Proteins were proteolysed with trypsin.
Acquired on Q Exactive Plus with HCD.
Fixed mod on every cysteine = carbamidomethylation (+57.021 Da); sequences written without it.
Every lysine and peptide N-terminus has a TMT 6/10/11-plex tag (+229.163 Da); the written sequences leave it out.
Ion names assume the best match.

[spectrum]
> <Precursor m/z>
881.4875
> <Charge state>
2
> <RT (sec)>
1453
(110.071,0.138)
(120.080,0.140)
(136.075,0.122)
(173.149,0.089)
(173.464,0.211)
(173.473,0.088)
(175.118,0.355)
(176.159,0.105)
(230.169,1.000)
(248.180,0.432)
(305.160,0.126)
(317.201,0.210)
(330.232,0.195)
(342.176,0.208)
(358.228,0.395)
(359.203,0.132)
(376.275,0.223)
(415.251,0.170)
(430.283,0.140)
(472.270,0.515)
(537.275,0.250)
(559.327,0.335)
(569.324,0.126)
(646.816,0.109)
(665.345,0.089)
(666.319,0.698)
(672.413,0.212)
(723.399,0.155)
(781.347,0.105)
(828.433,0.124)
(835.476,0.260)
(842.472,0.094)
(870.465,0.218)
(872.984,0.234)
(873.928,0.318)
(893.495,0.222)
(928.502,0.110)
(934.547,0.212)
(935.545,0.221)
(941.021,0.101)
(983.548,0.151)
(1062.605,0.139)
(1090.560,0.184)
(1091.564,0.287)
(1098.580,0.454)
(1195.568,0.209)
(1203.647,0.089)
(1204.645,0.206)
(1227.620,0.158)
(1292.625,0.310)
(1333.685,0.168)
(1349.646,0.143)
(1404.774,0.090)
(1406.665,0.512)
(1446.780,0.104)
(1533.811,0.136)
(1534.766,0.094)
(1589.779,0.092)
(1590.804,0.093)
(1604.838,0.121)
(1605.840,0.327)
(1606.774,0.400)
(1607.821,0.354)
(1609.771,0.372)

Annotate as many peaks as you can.
intact tag (230.169) | y1 (175.118) | b3 (559.327) | b5 (835.476) | y9-NH3^2 (537.275) | precursor-NH3^2 (872.984) | b6 isotope (935.545) | b4 (672.413) | b6 (934.547) | b1 (317.201) | y3-NH3 (342.176) | y9 (1090.560) | y12^2 (723.399) | b2 (430.283) | b7 (1062.605) | y3 (359.203) | y7 (828.433) | imm Y (136.075) | y10 (1203.647)

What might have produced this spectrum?
SIEIYVQQVNPSR - 0.99

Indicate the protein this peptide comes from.
Clathrin heavy chain (CTHT_0072960, G0SHQ1, Chaetomium thermophilum), residues 806 to 818.

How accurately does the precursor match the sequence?
Expected m/z 881.4885; deviation -1.1 ppm.

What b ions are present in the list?
b1, b2, b3, b4, b5, b6 and b7.